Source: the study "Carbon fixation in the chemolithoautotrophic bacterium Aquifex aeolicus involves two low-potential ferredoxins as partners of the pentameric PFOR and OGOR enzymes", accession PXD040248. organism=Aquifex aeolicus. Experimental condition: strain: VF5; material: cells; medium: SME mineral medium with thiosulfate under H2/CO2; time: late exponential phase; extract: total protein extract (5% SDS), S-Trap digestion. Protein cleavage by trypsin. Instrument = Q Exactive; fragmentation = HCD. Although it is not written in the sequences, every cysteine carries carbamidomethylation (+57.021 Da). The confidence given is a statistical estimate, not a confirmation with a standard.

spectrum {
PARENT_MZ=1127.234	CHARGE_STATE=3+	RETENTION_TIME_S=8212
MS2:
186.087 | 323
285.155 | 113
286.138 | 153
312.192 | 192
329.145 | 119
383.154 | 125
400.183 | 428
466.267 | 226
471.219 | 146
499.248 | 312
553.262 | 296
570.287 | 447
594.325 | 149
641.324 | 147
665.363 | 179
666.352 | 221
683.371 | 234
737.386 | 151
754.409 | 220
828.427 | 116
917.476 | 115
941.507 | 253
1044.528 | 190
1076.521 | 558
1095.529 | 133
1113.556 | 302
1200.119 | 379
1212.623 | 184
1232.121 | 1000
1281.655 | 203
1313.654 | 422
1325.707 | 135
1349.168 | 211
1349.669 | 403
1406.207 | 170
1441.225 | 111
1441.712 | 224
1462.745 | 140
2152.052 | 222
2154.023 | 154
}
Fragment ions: 1232.121 = y22²⁺ | 1076.521 = y19²⁺ | 570.287 = b6 | 400.183 = b4 | 1313.654 = y23²⁺ | 1349.669 = b25-NH3²⁺ | 1200.119 = y22-CH4SO²⁺ | 186.087 = b2 | 499.248 = b5 | 1113.556 = y10 | 553.262 = b6-NH3 | 941.507 = y8 | 683.371 = b7 | 466.267 = y4 | 2152.052 = y19 | 666.352 = b7-NH3 | 754.409 = b8 | 1349.168 = y24²⁺ | 1281.655 = y23-CH4SO²⁺ | 312.192 = int(PIT) | 1044.528 = y19-CH4SO²⁺ | 1212.623 = y11 | 665.363 = y6 | 286.138 = int(DVA) | 737.386 = b8-NH3 | 594.325 = y5 | 1325.707 = b13 | 383.154 = b4-NH3 | 329.145 = int(NVD) | 828.427 = y7 | 917.476 = b9 | 285.155 = b3 | 1441.225 = y26²⁺
Peptide call: ANVDVAIAYPITPQSETM[Oxidation]HLVGDLYAQGYVK
Estimated confidence: 99%
Formula: C152H235N37O48S; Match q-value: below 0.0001; Source protein: Ferredoxin oxidoreductase alpha subunit (forA2, O67229); Location: 36-66; Residues the ladder does not order: A1-N2, P10-T12, Q14-L20, G22-D23, G28-K31